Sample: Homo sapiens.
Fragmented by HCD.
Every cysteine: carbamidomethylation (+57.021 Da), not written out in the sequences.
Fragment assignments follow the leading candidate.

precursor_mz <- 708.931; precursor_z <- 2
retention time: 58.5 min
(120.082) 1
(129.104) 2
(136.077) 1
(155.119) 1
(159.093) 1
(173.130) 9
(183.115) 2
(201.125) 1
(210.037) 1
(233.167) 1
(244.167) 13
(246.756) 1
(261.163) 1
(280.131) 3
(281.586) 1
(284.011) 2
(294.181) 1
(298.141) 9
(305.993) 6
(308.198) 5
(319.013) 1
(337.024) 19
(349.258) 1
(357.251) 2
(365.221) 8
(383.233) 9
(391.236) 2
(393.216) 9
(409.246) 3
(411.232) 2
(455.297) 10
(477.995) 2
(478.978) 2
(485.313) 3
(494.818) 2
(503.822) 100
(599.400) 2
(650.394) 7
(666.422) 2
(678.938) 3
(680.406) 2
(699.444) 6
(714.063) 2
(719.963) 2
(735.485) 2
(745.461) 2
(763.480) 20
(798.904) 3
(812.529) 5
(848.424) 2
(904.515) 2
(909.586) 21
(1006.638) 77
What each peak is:
  503.822 y9^2
  1006.638 y9
  909.586 y8
  244.167 y2
  455.297 y8^2
  383.233 a4
  298.141 b3
  173.130 internal SL-CO
  393.216 b4-H2O
  650.394 internal PPLTIQ
  699.444 y6
  812.529 y7
  308.198 internal LPP
  409.246 internal PPLT
  485.313 y4
  280.131 b3-H2O
  129.104 y1-H2O
  183.115 a2
  494.818 y9-H2O^2
  411.232 b4
  357.251 y3
  666.422 internal PLTIQL
  201.125 internal SL
Rank 1: (pyro)-QVSLPPLTIQLPK
Chance of being right: 99%
Other contenders: -
Chemical formula: C67H113N15O18 | Share of listed intensity explained: 76% | Source protein: Fibroleukin (FGL2, Q14314) | Organism: Homo sapiens | Precursor neutral mass: 1415.847 Da